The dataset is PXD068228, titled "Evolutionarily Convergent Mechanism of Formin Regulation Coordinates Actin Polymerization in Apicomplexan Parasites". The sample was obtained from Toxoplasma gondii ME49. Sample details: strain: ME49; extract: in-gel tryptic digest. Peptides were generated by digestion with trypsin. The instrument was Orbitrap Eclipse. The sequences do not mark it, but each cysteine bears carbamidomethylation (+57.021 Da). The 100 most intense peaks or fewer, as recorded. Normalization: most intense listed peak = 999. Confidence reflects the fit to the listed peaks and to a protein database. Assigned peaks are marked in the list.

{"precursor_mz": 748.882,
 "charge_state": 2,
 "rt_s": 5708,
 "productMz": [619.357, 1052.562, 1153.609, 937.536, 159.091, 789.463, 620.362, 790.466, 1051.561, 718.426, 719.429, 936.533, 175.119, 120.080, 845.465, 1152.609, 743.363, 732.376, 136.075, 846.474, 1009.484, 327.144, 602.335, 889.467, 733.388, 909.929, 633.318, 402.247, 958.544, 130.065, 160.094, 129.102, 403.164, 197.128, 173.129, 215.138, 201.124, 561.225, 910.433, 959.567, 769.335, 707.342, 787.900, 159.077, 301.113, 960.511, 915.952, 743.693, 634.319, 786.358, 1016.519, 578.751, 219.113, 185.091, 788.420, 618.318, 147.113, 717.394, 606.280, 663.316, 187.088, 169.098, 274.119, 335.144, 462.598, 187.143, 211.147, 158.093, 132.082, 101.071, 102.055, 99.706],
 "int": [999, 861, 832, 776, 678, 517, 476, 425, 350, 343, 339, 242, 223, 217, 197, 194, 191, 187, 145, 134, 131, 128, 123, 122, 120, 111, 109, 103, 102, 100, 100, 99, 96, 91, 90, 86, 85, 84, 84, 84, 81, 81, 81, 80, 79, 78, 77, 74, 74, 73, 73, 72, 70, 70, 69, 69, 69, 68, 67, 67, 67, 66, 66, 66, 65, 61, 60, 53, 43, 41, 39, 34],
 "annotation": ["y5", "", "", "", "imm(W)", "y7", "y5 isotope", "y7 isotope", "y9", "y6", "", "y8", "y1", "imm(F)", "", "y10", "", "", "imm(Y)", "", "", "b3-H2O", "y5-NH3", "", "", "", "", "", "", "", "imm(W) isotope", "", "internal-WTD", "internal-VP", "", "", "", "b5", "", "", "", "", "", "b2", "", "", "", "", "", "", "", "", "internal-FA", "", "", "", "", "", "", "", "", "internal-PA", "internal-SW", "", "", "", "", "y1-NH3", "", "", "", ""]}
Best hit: ASWTDFAVPALYR
Estimated confidence: high, 99%
Elemental formula: C71H101N17O19
Explained intensity: 46%
Cleavages seen: 8 of 12
Source protein: very-long-chain (3R)-3-hydroxyacyl-CoA dehydratase (TGME49_311290, A0A125YHT2)
Precursor neutral mass: 1495.749 Da